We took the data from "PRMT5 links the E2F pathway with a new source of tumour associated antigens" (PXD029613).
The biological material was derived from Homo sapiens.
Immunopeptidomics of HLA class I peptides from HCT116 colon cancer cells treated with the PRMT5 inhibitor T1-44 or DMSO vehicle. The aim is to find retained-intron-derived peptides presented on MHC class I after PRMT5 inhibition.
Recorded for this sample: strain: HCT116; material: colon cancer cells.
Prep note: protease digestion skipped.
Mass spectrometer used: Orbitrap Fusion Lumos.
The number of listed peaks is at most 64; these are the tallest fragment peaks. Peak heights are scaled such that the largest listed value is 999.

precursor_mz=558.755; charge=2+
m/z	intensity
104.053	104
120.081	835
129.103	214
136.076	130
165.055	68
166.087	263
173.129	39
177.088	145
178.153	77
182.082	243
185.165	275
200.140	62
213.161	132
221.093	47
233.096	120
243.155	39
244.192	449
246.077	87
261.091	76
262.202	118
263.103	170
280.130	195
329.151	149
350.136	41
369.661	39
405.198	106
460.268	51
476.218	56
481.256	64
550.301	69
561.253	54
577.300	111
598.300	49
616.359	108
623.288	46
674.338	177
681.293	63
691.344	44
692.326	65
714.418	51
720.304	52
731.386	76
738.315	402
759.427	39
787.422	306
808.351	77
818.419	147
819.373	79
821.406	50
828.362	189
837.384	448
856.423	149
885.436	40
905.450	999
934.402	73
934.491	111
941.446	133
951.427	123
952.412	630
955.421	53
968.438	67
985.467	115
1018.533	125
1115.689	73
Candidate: MEKSFDVNF, probability 0.99
Theoretical neutral mass: 1115.4957 Da; Intensity explained: 35%; From protein: Epidermal retinol dehydrogenase 2 (SDR16C5, Q8N3Y7); Measured neutral mass: 1115.495 Da; Residues the ladder does not order: K3-S4
Ion assignments:
- 166.087: y1
- 280.130: y2
- 856.423: y7
- 985.467: y8
- 261.091: b2
- 476.218: b4
- 623.288: b5
- 738.315: b6
- 369.661: b6(2+)
- 837.384: b7
- 951.427: b8
- 263.103: y2-NH3
- 968.438: y8-NH3
- 720.304: b6-H2O
- 819.373: b7-H2O
- 934.402: b8-NH3
- 233.096: a2
- 350.136: internal SFD
- 104.053: immonium M
- 120.081: immonium F
Probable co-eluting peptide: VLSSDGVWRV/2 at m/z 559.30, with b2 213.161, y3 460.268, y5 616.359, y6 731.386, y7 818.419, y8 905.450, y9 1018.533